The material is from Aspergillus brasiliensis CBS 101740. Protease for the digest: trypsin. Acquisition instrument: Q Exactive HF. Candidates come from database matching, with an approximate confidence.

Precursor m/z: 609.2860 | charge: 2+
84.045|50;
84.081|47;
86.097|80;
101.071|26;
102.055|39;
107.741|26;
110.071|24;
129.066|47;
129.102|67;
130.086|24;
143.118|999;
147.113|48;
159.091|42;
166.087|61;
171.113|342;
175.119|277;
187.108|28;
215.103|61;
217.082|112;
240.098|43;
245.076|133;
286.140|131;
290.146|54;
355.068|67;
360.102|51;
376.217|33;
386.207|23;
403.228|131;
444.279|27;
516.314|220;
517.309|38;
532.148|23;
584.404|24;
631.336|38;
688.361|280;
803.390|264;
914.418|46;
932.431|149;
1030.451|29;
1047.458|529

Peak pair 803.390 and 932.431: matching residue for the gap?
They sit 129.041 apart, and that matches glutamate (E) (residue mass 129.043).

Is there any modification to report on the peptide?
No modification to report.

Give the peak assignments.
y1 175.119, y2 290.146, y3 403.228, y4 516.314, y5 631.336, y6 688.361, y7 803.390, y8 932.431, y9 1047.458, b2 171.113, b3 286.140, y3-NH3 386.207, y8-H2O 914.418, a2 143.118, int VD-CO 187.108, int VD 215.103, int DE-CO 217.082, int DE 245.076, int DED 360.102, immonium E-H2O 84.045, immonium L/I 86.097, immonium E 102.055

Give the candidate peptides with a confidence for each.
AVDEDGDILDR
Certainty: very high, 99%